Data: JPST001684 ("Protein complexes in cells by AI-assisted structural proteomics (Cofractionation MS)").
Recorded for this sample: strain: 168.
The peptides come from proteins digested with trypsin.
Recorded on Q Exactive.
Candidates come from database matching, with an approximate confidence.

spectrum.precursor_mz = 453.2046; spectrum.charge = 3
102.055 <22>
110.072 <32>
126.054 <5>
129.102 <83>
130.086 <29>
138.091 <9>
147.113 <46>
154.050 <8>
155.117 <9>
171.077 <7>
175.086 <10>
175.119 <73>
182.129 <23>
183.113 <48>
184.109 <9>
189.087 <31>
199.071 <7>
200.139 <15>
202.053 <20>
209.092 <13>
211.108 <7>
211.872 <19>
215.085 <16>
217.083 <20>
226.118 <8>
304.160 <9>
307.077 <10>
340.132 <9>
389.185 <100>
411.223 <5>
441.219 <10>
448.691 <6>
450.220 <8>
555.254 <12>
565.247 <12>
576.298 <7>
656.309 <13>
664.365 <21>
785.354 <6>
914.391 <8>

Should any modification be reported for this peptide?
The answer is no.

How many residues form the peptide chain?
The peptide has 11 residues.

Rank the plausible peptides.
QVSEEETNHER (99%)

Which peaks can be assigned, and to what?
imm(E) 102.055, imm(H) 110.072, y1 175.119, a2 200.139, b2-NH3 211.108, y2 304.160, y3 441.219, y7-H2O^2+ 448.691, y5 656.309, y6 785.354, y7 914.391

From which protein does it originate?
Elongation factor Ts (tsf, P80700), residues 196 to 206.